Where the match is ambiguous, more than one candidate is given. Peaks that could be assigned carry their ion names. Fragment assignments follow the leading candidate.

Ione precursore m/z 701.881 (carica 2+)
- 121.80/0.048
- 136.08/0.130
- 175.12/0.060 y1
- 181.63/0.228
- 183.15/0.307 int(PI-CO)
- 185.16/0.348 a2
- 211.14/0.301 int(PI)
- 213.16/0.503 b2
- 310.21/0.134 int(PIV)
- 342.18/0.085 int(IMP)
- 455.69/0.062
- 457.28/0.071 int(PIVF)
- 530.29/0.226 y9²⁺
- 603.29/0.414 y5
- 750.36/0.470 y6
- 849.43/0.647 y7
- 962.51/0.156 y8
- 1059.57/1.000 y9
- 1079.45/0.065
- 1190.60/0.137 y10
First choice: VIMPIVFPAMER
Confidence: 0.99
PTMs: none | Molecular formula: C65H107N15O15S2 | Matched intensity: 90% | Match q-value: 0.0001 | Residues the ladder does not order: V1-I2, P8-E11

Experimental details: The biological source of the sample is Arabidopsis thaliana. The sample was digested using trypsin. The instrument was Orbitrap Fusion, and the fragmentation method was HCD.